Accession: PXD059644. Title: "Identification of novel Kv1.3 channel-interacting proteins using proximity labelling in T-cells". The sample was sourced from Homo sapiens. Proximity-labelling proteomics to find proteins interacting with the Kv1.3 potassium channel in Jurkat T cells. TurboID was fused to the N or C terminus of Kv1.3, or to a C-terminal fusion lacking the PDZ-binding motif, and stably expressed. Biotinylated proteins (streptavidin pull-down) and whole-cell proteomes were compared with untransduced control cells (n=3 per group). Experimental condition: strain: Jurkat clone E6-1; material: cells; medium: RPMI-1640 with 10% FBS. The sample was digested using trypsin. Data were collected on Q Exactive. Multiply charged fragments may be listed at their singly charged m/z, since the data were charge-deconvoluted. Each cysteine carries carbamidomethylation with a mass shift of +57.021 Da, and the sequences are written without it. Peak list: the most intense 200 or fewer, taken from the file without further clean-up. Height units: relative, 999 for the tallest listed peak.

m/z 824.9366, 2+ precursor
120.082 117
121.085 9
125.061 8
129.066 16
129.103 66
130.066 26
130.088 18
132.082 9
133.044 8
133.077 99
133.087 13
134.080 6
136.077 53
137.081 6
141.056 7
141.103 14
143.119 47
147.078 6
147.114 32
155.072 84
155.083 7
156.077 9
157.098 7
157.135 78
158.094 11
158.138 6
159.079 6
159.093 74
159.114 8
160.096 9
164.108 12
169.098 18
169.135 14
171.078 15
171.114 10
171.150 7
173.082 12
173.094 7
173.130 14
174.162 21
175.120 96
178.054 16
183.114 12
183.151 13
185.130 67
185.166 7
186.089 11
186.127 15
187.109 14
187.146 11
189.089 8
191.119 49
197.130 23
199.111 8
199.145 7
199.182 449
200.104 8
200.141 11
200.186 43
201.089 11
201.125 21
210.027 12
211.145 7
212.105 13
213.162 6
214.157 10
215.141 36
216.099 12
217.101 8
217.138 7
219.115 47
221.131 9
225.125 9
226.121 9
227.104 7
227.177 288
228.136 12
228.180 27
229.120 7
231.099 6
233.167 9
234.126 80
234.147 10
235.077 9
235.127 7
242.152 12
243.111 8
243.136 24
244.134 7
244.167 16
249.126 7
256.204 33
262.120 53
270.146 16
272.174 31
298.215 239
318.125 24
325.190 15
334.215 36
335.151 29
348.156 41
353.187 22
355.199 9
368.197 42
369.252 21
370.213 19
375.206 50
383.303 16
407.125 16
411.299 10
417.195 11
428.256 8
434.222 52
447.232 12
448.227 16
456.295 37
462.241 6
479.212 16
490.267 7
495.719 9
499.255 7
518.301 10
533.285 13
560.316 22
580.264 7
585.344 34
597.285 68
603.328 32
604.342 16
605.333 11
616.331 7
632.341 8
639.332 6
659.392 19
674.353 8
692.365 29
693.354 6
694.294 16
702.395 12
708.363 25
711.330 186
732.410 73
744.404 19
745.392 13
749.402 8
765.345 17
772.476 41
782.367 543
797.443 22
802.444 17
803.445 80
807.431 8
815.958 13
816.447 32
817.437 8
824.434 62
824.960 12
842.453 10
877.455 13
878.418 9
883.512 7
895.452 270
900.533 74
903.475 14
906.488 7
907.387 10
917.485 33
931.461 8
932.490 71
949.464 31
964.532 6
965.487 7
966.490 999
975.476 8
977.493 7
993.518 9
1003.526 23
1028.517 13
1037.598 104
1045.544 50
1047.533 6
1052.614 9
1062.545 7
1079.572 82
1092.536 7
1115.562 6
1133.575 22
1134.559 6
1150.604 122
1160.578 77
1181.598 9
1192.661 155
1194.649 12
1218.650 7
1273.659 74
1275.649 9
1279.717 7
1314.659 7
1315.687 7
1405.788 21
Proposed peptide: LQKAYAGDKAEEIGR
Match probability: 0.90
PTMs: none; Formula: C71H117N21O24; Precursor error: +0.4 ppm; Matched intensity: 5%; Backbone bonds with an ion: 6 of 14; Source protein: Spectrin beta chain, non-erythrocytic 2 (SPTBN2, O15020); Taxon: Homo sapiens
Peak assignments: y1 175.12, y6 674.35, y7 802.44, y8 917.49, y10 1045.54, b2 242.15, b5 604.34, b7 732.41, y1-NH3 158.09, y10-NH3 1028.52, b2-NH3 225.13, a2 214.16, imm(Y) 136.08, imm(Y) isotope 137.08